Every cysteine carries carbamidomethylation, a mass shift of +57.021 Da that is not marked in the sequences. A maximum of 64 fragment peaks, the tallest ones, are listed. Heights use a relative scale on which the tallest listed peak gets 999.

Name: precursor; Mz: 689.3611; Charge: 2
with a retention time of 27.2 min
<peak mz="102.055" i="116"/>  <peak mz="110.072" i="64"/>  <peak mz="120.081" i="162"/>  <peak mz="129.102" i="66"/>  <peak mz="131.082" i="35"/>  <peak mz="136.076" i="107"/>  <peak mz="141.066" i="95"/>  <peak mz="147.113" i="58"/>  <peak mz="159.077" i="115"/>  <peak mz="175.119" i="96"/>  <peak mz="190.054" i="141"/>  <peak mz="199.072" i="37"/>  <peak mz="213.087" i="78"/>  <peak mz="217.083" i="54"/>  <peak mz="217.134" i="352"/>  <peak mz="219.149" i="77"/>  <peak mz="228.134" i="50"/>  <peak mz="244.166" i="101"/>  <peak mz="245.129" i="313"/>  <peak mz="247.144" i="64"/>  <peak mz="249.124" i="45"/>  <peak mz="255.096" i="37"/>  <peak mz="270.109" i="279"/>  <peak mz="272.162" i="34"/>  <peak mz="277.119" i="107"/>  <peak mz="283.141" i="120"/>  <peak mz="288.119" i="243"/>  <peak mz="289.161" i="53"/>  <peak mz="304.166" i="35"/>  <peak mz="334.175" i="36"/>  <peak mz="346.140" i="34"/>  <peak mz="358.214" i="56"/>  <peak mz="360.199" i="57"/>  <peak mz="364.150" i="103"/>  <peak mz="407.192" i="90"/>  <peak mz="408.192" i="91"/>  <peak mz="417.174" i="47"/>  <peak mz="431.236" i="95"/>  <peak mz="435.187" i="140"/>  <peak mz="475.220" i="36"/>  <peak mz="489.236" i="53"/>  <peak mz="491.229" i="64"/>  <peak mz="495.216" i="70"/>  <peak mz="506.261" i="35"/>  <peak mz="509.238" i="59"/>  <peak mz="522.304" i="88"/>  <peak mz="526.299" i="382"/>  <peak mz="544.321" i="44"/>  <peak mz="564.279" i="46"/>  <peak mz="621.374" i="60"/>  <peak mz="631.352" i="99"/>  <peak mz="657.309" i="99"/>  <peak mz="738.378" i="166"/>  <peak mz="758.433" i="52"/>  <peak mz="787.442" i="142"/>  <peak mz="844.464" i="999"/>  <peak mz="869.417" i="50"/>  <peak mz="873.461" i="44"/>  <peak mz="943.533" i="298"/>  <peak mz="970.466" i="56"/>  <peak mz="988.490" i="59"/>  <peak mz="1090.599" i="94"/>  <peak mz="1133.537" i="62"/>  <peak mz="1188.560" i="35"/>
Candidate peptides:
* ASEFVGVGSIAAGGR | 99%
Formula: C59H96N18O20 | Theoretical neutral mass: 1376.7048 Da | Backbone bonds with an ion: 11 of 14 | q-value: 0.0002 | From protein: Histidine--tRNA ligase, mitochondrial (HTS1, P07263) | Protein positions: 362-376 | Observed mass: 1376.708 Da | Order not fixed by the main ion series: A1-S2, V7-G8
Fragment assignments:
175.119 y1
289.161 y3
360.199 y4
431.236 y5
544.321 y6
631.352 y7
787.442 y9
844.464 y10
943.533 y11
1090.599 y12
159.077 b2
288.119 b3
435.187 b4
141.066 b2-H2O
270.109 b3-H2O
417.174 b4-H2O
131.082 a2
407.192 a4
199.072 internal-SE-H2O
217.083 internal-SE
219.149 internal-FV-CO
247.144 internal-FV
249.124 internal-EF-CO
272.162 internal-SIA
277.119 internal-EF
304.166 internal-FVG
346.140 internal-SEF-H2O
364.150 internal-SEF
102.055 imm. E
120.081 imm. F

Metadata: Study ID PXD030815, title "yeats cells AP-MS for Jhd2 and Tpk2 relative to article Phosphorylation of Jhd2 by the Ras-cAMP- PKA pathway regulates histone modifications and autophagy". organism=Saccharomyces cerevisiae. Yeast grown in YPD to OD600 1.0; bead-beater lysis; anti-FLAG or IgG bead pull-down of tagged bait; on-bead reduction, alkylation, trypsin digestion; C18 desalting; nanoLC (PepMap C18, 70 min gradient) on Q Exactive HF, DDA; Proteome Discoverer search with phosphosites. Sample details: material: affinity-purified protein complexes from cell lysate; medium: YPD rich medium; time: grown to OD600 1.0; extract: anti-FLAG or IgG bead affinity purification, on-bead trypsin digest. The protease used was trypsin. Fragmentation by HCD; spectra measured on Q Exactive HF.